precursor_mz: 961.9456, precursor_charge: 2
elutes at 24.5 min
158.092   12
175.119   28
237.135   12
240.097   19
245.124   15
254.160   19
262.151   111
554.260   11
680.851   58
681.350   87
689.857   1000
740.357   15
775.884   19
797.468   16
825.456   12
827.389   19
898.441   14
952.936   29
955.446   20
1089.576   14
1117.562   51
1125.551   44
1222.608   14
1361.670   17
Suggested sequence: EQDGDPRGLQSSVYESR (confidence 99%)
Monoisotopic mass: 1921.8766 Da; Matched intensity: 92%; Residues the ladder does not order: E1-D3, G4-D5, P6-R7, G8-L9, S12-V13, Y14-E15
Fragment matches: y12^2+ (689.857), y2 (262.151), y12-17^2+ (681.350), y12-18^2+ (680.851), y10 (1125.551), prec-18^2+ (952.936), y1 (175.119), y8 (955.446), y7 (827.389), b2-18 (240.097), y14^2+ (775.884), int. PR (254.160), y12-17 (1361.670), y2-17 (245.124), y6 (740.357), y1-17 (158.092), y4 (554.260)

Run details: Recorded for this sample: run type: standard. Frag. method: HCD. The peptides are synthetic standards.